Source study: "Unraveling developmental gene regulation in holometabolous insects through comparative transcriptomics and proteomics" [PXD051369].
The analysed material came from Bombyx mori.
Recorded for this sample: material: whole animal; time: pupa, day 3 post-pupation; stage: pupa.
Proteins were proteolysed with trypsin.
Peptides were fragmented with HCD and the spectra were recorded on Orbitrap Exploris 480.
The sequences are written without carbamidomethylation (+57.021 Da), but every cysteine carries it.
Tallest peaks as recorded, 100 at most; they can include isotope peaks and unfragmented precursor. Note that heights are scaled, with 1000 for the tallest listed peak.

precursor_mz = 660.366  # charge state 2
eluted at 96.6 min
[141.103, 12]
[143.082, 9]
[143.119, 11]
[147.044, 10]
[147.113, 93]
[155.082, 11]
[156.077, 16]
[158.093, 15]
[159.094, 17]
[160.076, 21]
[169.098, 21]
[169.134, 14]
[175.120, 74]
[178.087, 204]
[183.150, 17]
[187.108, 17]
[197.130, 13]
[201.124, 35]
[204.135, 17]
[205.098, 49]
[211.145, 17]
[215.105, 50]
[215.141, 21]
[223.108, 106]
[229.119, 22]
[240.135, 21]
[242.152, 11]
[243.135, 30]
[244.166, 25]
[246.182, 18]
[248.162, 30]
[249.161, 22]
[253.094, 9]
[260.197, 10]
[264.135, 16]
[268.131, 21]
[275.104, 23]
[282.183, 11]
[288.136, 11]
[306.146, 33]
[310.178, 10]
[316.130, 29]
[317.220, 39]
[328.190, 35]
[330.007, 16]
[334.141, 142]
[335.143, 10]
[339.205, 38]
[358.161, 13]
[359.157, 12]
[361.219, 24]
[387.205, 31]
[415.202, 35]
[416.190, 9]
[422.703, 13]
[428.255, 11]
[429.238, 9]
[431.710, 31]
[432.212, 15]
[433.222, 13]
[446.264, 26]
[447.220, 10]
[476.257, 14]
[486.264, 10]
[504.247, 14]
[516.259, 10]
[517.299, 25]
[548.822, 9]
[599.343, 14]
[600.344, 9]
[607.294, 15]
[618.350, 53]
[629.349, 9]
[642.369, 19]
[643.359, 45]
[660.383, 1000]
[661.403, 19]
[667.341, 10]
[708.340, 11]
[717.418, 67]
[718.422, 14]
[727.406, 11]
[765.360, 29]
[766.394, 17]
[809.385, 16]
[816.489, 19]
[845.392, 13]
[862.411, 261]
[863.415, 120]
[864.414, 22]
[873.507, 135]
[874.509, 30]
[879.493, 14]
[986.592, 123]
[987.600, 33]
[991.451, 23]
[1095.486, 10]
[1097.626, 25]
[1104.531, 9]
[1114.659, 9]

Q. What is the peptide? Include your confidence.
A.
1. [Acetyl]-YQLGVVTAEGIK, probability 85%

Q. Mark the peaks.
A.
ion	m/z
y1	147.113
a1	178.087
y2	260.197
a2	306.146
b2-H2O	316.130
y3	317.220
b2	334.141
b2 isotope	335.143
internal-TAEG	359.157
y4-H2O	428.255
y4-NH3	429.238
y4	446.264
b4	504.247
y5	517.299
y11-H2O(2+)	548.822
y6	618.350
y7	717.418
y7 isotope	718.422
y8	816.489
y9	873.507
y9 isotope	874.509
y10	986.592
y10 isotope	987.600
y11-NH3	1097.626
y11	1114.659